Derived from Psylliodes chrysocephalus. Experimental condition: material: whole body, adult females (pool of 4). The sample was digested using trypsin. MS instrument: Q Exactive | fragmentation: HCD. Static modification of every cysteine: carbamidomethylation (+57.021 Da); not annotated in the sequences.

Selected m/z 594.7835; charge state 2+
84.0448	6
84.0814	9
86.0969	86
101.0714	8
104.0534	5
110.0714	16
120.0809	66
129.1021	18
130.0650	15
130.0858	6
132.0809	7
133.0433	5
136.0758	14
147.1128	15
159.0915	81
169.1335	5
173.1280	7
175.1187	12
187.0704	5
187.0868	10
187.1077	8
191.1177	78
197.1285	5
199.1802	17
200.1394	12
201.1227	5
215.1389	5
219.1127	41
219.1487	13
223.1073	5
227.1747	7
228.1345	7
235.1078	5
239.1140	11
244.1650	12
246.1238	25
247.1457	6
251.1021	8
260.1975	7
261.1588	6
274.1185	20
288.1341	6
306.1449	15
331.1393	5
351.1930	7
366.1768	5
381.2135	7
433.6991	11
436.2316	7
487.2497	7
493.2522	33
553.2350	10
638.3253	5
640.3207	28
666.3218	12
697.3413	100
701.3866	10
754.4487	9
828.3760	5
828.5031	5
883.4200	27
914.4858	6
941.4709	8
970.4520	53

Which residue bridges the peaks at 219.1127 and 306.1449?
Delta = 87.0322; match: serine (S) (residue mass 87.0320).

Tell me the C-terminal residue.
Arginine, symbol R.

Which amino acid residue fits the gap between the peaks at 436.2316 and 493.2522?
Measured gap 57.0206 versus residue mass 57.0215: a match to glycine (G).

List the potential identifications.
1. AFSWGFGGFGR: confident

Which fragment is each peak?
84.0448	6 unknown
84.0814	9 unknown
86.0969	86 unknown
101.0714	8 unknown
104.0534	5 unknown
110.0714	16 unknown
120.0809	66 F immonium
129.1021	18 unknown
130.0650	15 unknown
130.0858	6 unknown
132.0809	7 unknown
133.0433	5 unknown
136.0758	14 unknown
147.1128	15 unknown
159.0915	81 W immonium
169.1335	5 unknown
173.1280	7 unknown
175.1187	12 y(1)
187.0704	5 unknown
187.0868	10 unknown
187.1077	8 unknown
191.1177	78 a(2)
197.1285	5 unknown
199.1802	17 unknown
200.1394	12 unknown
201.1227	5 unknown
215.1389	5 unknown
219.1127	41 b(2)
219.1487	13 unknown
223.1073	5 unknown
227.1747	7 unknown
228.1345	7 unknown
235.1078	5 FS internal
239.1140	11 unknown
244.1650	12 unknown
246.1238	25 SW-CO internal
247.1457	6 unknown
251.1021	8 unknown
260.1975	7 unknown
261.1588	6 unknown
274.1185	20 SW internal
288.1341	6 b(3)-H2O
306.1449	15 b(3)
331.1393	5 SWG internal
351.1930	7 unknown
366.1768	5 unknown
381.2135	7 unknown
433.6991	11 y(8)-NH3²⁺
436.2316	7 y(4)
487.2497	7 unknown
493.2522	33 y(5)
553.2350	10 unknown
638.3253	5 unknown
640.3207	28 y(6)
666.3218	12 unknown
697.3413	100 y(7)
701.3866	10 unknown
754.4487	9 unknown
828.3760	5 unknown
828.5031	5 unknown
883.4200	27 y(8)
914.4858	6 unknown
941.4709	8 unknown
970.4520	53 y(9)